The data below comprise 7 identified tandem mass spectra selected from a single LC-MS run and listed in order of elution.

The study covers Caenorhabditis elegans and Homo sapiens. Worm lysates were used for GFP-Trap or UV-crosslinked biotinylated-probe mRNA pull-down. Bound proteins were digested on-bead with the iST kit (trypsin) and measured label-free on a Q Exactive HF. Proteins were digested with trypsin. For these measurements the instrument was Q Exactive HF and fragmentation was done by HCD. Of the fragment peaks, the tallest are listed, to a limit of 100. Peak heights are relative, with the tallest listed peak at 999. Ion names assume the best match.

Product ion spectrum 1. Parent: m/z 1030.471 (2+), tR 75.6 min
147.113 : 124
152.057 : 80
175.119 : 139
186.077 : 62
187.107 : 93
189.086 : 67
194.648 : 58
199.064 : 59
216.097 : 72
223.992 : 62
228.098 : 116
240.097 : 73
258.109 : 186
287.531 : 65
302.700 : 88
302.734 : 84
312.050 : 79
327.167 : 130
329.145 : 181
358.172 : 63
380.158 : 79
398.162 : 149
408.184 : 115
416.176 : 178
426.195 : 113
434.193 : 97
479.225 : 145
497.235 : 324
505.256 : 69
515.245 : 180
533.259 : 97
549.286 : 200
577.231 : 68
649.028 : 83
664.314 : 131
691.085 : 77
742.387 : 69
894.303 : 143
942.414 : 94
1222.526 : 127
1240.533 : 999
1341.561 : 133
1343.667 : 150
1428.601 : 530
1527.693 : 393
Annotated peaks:
1240.533: y11
1428.601: y13
1527.693: y14
549.286: y5
258.109: b3-H2O
329.145: b4-H2O
515.245: b6-H2O
416.176: b5-H2O
1341.561: y12
664.314: y6
1222.526: y11-H2O
147.113: y1
533.259: b6
434.193: b5
942.414: y8
187.107: internal SV
189.086: b2
Suggested sequence: STSASVVSTPSNYDDSDSIK, 0.99
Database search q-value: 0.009
Observed mass: 2058.927 Da

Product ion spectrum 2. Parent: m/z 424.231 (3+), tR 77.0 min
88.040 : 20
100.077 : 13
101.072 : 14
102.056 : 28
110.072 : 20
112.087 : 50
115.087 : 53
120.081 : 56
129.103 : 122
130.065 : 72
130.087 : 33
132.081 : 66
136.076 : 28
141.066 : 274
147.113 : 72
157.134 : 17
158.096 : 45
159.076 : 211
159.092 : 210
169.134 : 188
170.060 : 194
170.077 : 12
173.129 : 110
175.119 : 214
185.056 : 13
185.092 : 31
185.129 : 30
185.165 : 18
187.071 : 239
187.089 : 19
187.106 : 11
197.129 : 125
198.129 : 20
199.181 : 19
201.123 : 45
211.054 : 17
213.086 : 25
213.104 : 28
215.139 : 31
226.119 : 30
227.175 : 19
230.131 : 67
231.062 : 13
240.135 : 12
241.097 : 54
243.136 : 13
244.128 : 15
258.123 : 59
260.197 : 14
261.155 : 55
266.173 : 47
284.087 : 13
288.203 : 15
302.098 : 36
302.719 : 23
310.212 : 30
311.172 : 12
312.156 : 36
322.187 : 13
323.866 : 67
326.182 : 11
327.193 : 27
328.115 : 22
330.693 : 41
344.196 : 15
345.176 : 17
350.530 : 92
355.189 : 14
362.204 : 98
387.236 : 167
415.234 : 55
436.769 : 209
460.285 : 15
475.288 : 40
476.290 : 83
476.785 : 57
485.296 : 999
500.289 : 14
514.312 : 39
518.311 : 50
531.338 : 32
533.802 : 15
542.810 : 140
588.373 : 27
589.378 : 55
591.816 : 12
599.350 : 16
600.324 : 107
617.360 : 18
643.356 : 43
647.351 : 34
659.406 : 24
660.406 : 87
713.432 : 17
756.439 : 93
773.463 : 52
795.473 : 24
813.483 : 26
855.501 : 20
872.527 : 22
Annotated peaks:
485.296: y8++
187.071: b2
175.119: y1
159.076: a2
436.769: y7++
169.134: internal PV-CO
387.236: y6++
542.810: y9++
197.129: internal PV
173.129: internal SL-CO
600.324: y10++
756.439: y6-NH3
476.290: y8-H2O++
323.866: y8+++
476.785: y8-NH3++
773.463: y6
112.087: R-NH3 immonium
266.173: y4++
201.123: internal SL
643.356: y5-NH3
330.693: y5++
514.312: y4-NH3
312.156: internal DPV
302.098: b3
531.338: y4
215.139: internal LE-CO
185.092: internal DP-CO
310.212: internal PVL
102.056: E immonium
213.086: internal DP
328.115: internal DDP
872.527: y7
88.040: D immonium
855.501: y7-NH3
533.802: y9-H2O++
284.087: b3-H2O
231.062: internal DD
243.136: internal LE
591.816: y10-NH3++
Suggested sequence: ADDPVLESLRR, 0.99
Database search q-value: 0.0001
Observed mass: 1269.671 Da

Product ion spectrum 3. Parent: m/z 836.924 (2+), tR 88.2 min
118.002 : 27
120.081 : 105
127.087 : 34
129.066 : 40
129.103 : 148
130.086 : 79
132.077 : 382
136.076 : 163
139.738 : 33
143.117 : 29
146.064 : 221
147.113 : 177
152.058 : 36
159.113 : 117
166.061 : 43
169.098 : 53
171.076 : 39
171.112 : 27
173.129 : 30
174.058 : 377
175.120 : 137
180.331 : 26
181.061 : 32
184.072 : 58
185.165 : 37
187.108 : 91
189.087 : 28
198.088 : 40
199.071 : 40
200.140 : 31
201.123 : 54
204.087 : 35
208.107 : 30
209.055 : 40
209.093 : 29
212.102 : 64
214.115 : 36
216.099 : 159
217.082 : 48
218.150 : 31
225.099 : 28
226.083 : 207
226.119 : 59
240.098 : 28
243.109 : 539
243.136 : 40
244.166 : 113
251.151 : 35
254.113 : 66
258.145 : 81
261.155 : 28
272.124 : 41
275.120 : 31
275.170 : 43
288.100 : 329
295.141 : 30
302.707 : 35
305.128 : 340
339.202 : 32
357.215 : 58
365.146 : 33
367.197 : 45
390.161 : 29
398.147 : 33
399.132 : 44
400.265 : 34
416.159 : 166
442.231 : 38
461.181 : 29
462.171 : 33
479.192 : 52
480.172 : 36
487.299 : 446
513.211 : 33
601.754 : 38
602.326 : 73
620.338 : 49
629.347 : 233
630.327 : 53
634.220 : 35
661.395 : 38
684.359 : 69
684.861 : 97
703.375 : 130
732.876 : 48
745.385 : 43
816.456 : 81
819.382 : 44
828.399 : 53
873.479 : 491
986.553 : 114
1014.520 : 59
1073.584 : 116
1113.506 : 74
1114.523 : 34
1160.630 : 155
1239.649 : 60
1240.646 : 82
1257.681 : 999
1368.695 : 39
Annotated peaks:
1257.681: y12
243.109: internal NQ
873.479: y8
487.299: y4
174.058: b1
288.100: b2
629.347: y12++
146.064: a1
147.113: y1
416.159: b3
1160.630: y11
129.103: y1-H2O
703.375: y6
1073.584: y10
986.553: y9
244.166: y2
684.861: y13-NH3++
1240.646: y12-NH3
816.456: y7
258.145: internal SLG
130.086: y1-NH3
602.326: y5
684.359: y13-H2O++
254.113: internal PSS-H2O
226.119: internal QP
201.123: internal SL
828.399: precursor-NH3++
620.338: y12-H2O++
217.082: internal TD
399.132: b3-NH3
272.124: internal PSS
199.071: internal TD-H2O
442.231: internal PSSLG
400.265: y3
513.211: b4
398.147: b3-H2O
173.129: internal SL-CO
143.117: internal LG-CO
189.087: internal TD-CO
171.112: internal LG
Suggested sequence: [Acetyl]-MNQPSSLGLTDSRPK, 0.99
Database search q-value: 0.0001
Observed mass: 1671.833 Da

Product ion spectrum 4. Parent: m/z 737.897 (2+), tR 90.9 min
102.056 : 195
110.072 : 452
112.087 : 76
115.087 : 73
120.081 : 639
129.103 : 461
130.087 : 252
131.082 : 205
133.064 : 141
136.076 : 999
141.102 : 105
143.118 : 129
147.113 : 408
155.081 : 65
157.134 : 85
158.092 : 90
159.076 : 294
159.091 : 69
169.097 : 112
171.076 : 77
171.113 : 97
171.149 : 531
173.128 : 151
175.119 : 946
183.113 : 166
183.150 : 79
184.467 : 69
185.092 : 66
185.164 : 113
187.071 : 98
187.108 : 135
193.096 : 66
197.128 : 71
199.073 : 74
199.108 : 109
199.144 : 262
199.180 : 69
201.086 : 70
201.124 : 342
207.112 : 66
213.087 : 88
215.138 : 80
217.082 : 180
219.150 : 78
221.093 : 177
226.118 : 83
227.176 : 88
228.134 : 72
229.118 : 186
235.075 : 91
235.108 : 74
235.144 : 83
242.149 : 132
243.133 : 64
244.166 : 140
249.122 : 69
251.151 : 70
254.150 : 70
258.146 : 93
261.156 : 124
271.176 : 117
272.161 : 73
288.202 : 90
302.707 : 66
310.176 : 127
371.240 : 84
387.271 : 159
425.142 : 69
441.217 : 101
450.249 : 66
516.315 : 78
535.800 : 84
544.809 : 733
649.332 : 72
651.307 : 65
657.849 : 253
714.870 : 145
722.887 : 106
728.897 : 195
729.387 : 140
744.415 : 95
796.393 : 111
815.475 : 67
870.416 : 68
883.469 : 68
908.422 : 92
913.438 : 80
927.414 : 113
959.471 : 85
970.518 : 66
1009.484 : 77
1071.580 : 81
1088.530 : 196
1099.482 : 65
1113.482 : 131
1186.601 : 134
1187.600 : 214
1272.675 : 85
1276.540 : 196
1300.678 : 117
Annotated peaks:
175.119: y1
544.809: y9++
159.076: b2
1187.600: b11
131.082: a2
1088.530: b10
728.897: precursor-H2O++
102.056: E immonium
387.271: y3
729.387: precursor-NH3++
244.166: a3
1186.601: y10-NH3
271.176: y2-NH3
1300.678: b12
744.415: y6
158.092: y1-NH3
288.202: y2
959.471: b9
1272.675: a12
535.800: y9-H2O++
1071.580: y9-NH3
516.315: y4
112.087: R-NH3 immonium
272.161: b3
254.150: b3-H2O
970.518: y8-NH3
Suggested sequence: SALDTSRVEEVIR, 0.99
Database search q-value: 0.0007
Observed mass: 1473.779 Da

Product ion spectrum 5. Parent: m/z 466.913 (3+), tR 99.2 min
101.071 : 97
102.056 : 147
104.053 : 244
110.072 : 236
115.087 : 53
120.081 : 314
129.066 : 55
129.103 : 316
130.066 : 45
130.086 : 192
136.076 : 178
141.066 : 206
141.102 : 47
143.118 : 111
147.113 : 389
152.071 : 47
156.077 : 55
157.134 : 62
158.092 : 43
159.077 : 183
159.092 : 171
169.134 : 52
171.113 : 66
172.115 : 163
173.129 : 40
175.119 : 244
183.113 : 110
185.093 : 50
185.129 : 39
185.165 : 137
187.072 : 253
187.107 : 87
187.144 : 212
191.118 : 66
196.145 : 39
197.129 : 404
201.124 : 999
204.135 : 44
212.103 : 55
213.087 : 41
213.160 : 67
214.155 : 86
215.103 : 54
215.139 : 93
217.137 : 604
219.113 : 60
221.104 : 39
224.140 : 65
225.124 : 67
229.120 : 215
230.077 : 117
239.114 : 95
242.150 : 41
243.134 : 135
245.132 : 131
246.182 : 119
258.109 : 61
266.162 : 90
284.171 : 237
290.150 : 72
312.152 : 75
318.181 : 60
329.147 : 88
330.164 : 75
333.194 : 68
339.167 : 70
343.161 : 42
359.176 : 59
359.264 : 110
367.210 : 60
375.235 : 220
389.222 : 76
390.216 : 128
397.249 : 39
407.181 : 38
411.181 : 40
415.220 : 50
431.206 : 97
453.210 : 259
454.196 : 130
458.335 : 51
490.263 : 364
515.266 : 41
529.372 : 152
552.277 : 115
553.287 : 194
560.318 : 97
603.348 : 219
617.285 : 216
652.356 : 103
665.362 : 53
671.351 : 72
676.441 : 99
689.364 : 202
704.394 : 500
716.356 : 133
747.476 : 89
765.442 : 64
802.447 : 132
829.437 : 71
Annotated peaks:
147.113: y1
129.103: y1-H2O
453.210: b4-H2O
104.053: M immonium
284.171: y2
110.072: H immonium
617.285: y4
553.287: y4-CH4SO
130.086: y1-NH3
159.092: W immonium
716.356: y5
454.196: b4-NH3
552.277: b5-H2O
652.356: y5-CH4SO
431.206: y3
101.071: a1
266.162: y2-H2O
329.147: internal NDV
214.155: a2
829.437: y6
339.167: b3-NH3
225.124: b2-NH3
224.140: b2-H2O
765.442: y6-CH4SO
367.210: y3-CH4SO
665.362: b6-H2O
415.220: y6++
343.161: internal LND
242.150: b2
Suggested sequence: QLNDVLVWM[Oxidation]HK, 0.99
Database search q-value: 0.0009
Observed mass: 1397.717 Da

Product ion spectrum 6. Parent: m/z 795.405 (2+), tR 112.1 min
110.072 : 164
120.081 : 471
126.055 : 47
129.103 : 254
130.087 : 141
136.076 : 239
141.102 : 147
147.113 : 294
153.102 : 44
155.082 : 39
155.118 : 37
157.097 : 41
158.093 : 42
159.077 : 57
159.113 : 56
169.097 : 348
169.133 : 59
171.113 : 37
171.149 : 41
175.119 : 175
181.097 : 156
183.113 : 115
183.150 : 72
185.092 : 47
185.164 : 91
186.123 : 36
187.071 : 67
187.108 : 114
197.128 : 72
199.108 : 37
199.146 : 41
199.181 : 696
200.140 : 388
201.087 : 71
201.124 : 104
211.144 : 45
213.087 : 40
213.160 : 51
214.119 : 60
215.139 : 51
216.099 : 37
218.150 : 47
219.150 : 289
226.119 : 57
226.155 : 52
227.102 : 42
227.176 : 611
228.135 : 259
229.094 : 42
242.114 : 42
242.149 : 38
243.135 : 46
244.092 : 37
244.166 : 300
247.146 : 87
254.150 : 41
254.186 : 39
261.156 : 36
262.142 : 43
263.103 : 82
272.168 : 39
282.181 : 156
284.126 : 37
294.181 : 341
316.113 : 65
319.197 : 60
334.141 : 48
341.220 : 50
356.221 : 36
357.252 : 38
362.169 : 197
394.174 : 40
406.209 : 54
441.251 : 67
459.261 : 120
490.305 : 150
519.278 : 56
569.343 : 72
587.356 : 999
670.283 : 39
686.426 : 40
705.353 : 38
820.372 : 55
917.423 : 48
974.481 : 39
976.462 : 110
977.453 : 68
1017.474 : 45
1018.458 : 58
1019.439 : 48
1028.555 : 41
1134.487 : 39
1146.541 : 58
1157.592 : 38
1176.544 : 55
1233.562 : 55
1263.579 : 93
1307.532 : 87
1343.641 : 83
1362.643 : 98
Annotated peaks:
587.356: y5
120.081: F immonium
294.181: y2
147.113: y1
219.150: a2
129.103: y1-H2O
362.169: b3
490.305: y4
130.087: y1-NH3
247.146: b2
441.251: internal PPVF
316.113: internal DAE
334.141: internal FDA
1028.555: y9
686.426: y6
1157.592: y10
Suggested sequence: VFDAENNNVPPVFK, 0.99
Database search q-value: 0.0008
Observed mass: 1588.795 Da

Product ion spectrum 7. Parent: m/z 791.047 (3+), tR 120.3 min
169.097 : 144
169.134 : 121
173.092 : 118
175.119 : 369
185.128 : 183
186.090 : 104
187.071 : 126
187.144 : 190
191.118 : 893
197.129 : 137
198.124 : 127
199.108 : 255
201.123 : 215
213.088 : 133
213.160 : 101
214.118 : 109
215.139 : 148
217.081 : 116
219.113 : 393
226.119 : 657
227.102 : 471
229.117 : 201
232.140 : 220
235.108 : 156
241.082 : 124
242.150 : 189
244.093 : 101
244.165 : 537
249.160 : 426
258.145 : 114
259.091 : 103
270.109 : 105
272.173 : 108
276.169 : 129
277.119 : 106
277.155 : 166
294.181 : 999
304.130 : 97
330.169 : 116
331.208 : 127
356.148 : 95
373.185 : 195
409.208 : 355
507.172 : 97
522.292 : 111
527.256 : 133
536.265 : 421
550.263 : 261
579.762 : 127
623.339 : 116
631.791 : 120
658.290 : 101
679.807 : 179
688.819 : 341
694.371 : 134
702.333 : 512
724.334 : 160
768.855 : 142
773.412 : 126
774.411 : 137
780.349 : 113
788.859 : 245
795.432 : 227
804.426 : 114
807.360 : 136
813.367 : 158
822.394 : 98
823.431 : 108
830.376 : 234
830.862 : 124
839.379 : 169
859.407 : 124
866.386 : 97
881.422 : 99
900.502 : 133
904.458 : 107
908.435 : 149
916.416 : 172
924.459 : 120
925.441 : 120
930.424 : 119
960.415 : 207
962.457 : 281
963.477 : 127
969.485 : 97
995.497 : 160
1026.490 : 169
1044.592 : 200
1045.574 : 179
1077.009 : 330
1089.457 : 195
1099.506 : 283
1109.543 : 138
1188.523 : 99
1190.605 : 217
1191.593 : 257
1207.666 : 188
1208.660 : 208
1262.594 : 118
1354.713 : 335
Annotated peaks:
294.181: y2
191.118: a2
219.113: b2
409.208: y3
688.819: b11++
1077.009: y18++
1099.506: b9
962.457: b8
550.263: b9++
788.859: b13++
830.376: b14-H2O++
795.432: y7
679.807: b11-H2O++
916.416: b16-H2O++
1026.490: y17++
839.379: b14++
277.155: y2-NH3
724.334: b12++
995.497: y9
1109.543: y10
694.371: y6
276.169: y2-H2O
830.862: b14-NH3++
631.791: b10++
924.459: y8
1262.594: b10
623.339: y5
780.349: b13-NH3++
522.292: y4
904.458: y15++
866.386: b15-NH3++
Suggested sequence: AFTDELREHYNAETATIDFK, 0.99
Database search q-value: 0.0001
Observed mass: 2370.119 Da